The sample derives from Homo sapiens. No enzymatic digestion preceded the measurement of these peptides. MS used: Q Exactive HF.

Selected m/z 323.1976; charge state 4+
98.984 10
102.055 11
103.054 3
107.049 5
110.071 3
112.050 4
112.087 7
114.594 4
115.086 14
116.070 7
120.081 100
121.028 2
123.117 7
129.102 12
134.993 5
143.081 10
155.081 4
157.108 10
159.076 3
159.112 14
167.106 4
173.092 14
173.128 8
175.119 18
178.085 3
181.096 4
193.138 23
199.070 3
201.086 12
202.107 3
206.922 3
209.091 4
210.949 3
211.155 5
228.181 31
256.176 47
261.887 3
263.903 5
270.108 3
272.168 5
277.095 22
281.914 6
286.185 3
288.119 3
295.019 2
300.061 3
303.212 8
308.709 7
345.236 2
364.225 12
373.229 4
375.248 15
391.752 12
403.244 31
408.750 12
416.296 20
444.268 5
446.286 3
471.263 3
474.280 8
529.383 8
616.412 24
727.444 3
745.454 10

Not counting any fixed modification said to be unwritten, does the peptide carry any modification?
No, nothing to report.

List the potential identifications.
RVFAAESIIKR
Conf.: confident
Runners-up: none

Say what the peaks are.
102.055 imm(E) | 112.087 imm(R-NH3) | 115.086 AA-CO internal | 120.081 b2-NH3++ | 143.081 AA internal | 157.108 y1-H2O | 173.092 AE-CO internal | 175.119 y1 | 201.086 AE internal | 228.181 a2 | 256.176 b2 | 270.108 AES-H2O internal | 286.185 y2-NH3 | 288.119 AES internal | 303.212 y2 | 308.709 y5++ | 364.225 y6-H2O++ | 373.229 y6++ | 375.248 a3 | 403.244 b3 | 408.750 y7++ | 416.296 y3 | 444.268 y8++ | 446.286 a4 | 474.280 b4 | 529.383 y4 | 616.412 y5 | 727.444 y6-H2O | 745.454 y6